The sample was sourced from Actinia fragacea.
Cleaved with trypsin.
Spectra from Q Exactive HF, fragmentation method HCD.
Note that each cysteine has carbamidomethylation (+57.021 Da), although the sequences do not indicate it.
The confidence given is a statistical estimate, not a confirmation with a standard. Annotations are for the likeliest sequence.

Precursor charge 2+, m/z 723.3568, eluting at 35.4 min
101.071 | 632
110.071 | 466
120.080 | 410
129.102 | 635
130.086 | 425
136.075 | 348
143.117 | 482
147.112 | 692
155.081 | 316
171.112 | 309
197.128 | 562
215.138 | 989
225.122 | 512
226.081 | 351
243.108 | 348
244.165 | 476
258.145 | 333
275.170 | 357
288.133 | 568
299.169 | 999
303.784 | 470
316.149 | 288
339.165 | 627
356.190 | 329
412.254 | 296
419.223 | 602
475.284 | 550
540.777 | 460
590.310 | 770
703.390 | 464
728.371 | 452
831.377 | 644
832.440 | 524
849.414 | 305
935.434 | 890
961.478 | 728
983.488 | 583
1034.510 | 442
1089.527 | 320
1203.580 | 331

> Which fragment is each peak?
147.112 = y1, 275.170 = y2, 475.284 = y4, 590.310 = y5, 703.390 = y6, 832.440 = y7, 961.478 = y8, 1089.527 = y9, 1203.580 = y10, 129.102 = y1-H2O, 130.086 = y1-NH3, 258.145 = y2-NH3, 225.122 = b2-H2O, 339.165 = b3-H2O, 215.138 = a2, 316.149 = int(IDS), 356.190 = int(LNQ), 101.071 = immonium Q

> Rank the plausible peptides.
ELNQEEIDSLQK 99%

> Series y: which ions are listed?
y1, y2, y4, y5, y6, y7, y8, y9 and y10.

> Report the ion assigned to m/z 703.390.
m/z 703.390 is assigned as y6, that is, the last 6 residues (IDSLQK), charge 1+.